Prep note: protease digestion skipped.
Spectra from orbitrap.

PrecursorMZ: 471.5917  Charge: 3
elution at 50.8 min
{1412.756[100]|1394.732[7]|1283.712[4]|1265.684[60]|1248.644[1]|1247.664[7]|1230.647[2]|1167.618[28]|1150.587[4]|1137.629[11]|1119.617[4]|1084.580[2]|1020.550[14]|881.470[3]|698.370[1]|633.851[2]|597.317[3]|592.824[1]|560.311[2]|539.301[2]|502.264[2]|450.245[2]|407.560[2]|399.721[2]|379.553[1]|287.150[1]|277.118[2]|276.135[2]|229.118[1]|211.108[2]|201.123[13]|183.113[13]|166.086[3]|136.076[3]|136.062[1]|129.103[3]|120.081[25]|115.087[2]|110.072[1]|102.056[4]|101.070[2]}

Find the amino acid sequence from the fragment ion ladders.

From precursor m/z 471.5917 and charge 3+, the neutral mass comes to 1411.753 Da.

y fragments, read from the C-terminus, starting with one water and one proton (19.018):
y1 166.086: +147.068 = F
y3 450.245: +284.159 = a mass that would fit Q + R
y4 597.317: +147.072 = F
y6 881.470: +284.153 = a mass that would fit Q + R
y ion 1283.712: +402.242 = a stretch that the mass alone does not identify
Step from the final y ion to the whole peptide (MH+): 129.05 = E

b series (read from the N-terminus; start 1.007, a proton):
b2 229.118: +228.111 = a mass that would fit D + L/I, or E + V, or M + P
b ion 1119.617: +890.499 = a stretch that the mass alone does not identify
b ion 1247.664: +128.047 = Q
From the last b ion to the whole peptide (MH+, less water): 147.09 = F

Between the cleavages of b 229.118 and y 1283.712, by the precursor mass: 99.06 = V
Between the cleavages of b 229.118 and y 881.470, by the precursor mass: 303.18 = a mass that would fit F + R
Between the cleavages of b 1119.617 and y 450.245, by the precursor mass: 156.09 = R

These steps get as far as EV{303.18}{284.153}FRQF, leaving the gaps open.

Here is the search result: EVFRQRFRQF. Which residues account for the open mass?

- FR: calculated 303.170, observed 303.18
- QR: calculated 284.160, observed 284.153
Its calculated mass is 1411.747 Da, and the precursor gives 1411.753.

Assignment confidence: 0.99
Labelled peaks: y1 = 166.09; y3 = 450.25; y4 = 597.32; y6 = 881.47; y8 2+ = 592.82; y9 = 1283.71; b2 = 229.12; b8 = 1119.62; b8 2+ = 560.31; b9 = 1247.66; y2-H2O = 276.14; y2-NH3 = 277.12; y7-NH3 = 1020.55; y8-NH3 = 1167.62; y9-NH3 2+ = 633.85; b2-H2O = 211.11; b6-H2O 2+ = 399.72; b9-NH3 = 1230.65; a1 = 102.06; a2 = 201.12; p = 1412.76; imm. Q = 101.07; imm. F = 120.08